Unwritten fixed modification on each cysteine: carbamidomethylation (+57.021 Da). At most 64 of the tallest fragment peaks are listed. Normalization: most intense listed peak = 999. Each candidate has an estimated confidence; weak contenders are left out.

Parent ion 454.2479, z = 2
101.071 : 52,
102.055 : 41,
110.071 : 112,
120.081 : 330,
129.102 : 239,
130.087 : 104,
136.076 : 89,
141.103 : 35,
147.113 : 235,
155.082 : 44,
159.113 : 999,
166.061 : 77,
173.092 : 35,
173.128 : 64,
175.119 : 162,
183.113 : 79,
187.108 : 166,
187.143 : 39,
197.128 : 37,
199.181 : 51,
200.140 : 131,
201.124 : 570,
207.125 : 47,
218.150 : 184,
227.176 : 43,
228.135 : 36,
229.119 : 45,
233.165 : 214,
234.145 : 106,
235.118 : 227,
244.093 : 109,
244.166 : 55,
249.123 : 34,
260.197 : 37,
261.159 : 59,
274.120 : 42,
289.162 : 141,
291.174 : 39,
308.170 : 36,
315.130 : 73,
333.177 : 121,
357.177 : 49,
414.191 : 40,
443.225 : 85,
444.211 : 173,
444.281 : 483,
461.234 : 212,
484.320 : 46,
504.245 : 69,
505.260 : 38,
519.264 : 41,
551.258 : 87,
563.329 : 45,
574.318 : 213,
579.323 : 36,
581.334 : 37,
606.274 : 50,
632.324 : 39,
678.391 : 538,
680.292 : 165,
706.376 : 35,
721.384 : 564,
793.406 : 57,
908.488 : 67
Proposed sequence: SVFIQDAK (0.99)
Mods: none; Chemical formula: C41H66N10O13; Monoisotopic mass: 906.4811 Da; Precursor mass error: +0.2 ppm; Bond coverage: 6 of 7; Neutral mass: 906.481 Da; Order not shown by the fragments: S1-V2
Assigned peaks: 147.113 is y1 +K, 218.150 is y2 +A, 333.177 is y3 +D, 461.234 is y4 +Q, 574.318 is y5 +I, 721.384 is y6 +F, 187.108 is b2 +SV, 129.102 is y1-H2O, 130.087 is y1-NH3, 200.140 is y2-H2O, 201.124 is y2-NH3, 443.225 is y4-H2O, 444.211 is y4-NH3, 159.113 is a2, 233.165 is FI-CO internal, 244.093 is QD internal, 261.159 is FI internal, 315.130 is QDA internal, 357.177 is IQD internal, 504.245 is FIQD internal, 101.071 is imm(Q), 120.081 is imm(F)

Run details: The sample: organism: Cuerna striata; material: spermatostyles (pooled from several males); extract: SDS-PAGE gel slice, in-gel tryptic digest; fraction: gel slice 2. Proteins were cut into peptides with trypsin. Data acquired on Orbitrap Fusion Lumos.